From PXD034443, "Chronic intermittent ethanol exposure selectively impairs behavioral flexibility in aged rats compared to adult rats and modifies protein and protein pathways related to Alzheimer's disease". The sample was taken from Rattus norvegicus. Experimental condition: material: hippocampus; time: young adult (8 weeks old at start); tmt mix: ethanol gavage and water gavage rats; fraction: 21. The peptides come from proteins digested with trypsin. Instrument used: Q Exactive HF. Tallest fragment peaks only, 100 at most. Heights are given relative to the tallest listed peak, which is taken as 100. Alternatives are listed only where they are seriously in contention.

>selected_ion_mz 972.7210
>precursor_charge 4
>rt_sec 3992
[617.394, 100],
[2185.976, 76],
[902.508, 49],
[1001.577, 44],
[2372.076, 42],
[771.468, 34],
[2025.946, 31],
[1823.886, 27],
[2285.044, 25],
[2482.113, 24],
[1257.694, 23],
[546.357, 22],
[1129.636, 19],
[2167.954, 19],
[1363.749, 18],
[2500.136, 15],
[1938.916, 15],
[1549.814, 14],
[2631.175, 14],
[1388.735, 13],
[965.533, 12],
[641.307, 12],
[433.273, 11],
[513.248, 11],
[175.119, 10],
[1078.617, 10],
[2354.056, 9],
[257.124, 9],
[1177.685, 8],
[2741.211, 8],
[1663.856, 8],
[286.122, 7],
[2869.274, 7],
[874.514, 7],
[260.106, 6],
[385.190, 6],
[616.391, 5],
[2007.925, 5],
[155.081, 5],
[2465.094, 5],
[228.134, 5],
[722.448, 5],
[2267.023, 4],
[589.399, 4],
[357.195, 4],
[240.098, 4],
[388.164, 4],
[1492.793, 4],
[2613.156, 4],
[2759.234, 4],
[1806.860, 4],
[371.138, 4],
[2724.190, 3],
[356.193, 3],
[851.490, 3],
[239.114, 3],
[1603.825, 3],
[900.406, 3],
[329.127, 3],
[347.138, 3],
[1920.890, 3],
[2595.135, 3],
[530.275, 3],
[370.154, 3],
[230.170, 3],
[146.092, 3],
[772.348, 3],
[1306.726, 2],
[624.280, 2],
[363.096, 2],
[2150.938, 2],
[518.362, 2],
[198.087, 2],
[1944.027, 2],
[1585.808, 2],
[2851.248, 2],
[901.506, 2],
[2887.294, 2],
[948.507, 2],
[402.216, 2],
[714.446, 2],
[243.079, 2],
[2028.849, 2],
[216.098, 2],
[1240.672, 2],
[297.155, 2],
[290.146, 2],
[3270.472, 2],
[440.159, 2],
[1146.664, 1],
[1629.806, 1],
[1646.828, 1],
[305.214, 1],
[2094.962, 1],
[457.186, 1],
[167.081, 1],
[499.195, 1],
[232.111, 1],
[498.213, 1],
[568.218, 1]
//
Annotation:
y1 +R: 175.119
y2 +D: 290.146
y3 +K(tmtpro): 722.448
y4 +E: 851.490
y5 +N: 965.533
y6 +I: 1078.617
y7 +V: 1177.685
y8 +E: 1306.726
y9 +G: 1363.749
y10 +E: 1492.793
y11 +G: 1549.814
y12 +N: 1663.856
y13 +C(cam): 1823.886
y14 +D: 1938.916
y15 +S: 2025.946
y16 +C(cam): 2185.976
y17 +V: 2285.044
y18 +S: 2372.076
y19 +Q: 2500.136
y20 +M: 2631.175
y21 +Q: 2759.234
y22 +Q: 2887.294
b1 +(tmtpro)-Q: 433.273
b2 +L: 546.357
b3 +A: 617.394
b4 +P: 714.446
b5 +G: 771.468
b6 +M: 902.508
b7 +V: 1001.577
b8 +Q: 1129.636
b9 +Q: 1257.694
b10 +M: 1388.735
b12 +QS: 1603.825
y5-17: 948.507
y12-17: 1646.828
y13-17: 1806.860
y14-18: 1920.890
y15-18: 2007.925
y16-18: 2167.954
y17-18: 2267.023
y18-18: 2354.056
y19-18: 2482.113
y20-18: 2613.156
y21-18: 2741.211
y22-18: 2869.274
b9-17: 1240.672
b12-18: 1585.808
a2: 518.362
a3: 589.399
a6: 874.514
int PG: 155.081
int QS-18: 198.087
int QS: 216.098
int VQ: 228.134
int QM-28: 232.111
int QQ: 257.124
int QM: 260.106
int PGM: 286.122
int MQS-18: 329.127
int MQS: 347.138
int VQQ: 356.193
int C(cam)SD: 363.096
int PGMV: 385.190
int QQM: 388.164
int PGMVQ: 513.248
int PGMVQQ: 641.307
tag ion: 305.214
Possible peptides:
  (tmtpro)-QLAPGMVQQMQSVC(cam)SDC(cam)NGEGEVINEK(tmtpro)DR | 0.99
Mods: a TMTpro tag on the N-terminus, carbamidomethylation on C14, carbamidomethylation on C17 and a TMTpro tag on K27
Calculated monoisotopic mass: 3886.8567 Da
Mass error: -0.5 ppm
Intensity explained: 92%
Cleavages seen: 28 of 28
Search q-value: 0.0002
From protein: DnaJ homolog subfamily A member 2 (Dnaja2, O35824)
Protein positions: 173-201
Stretches of unproven order: none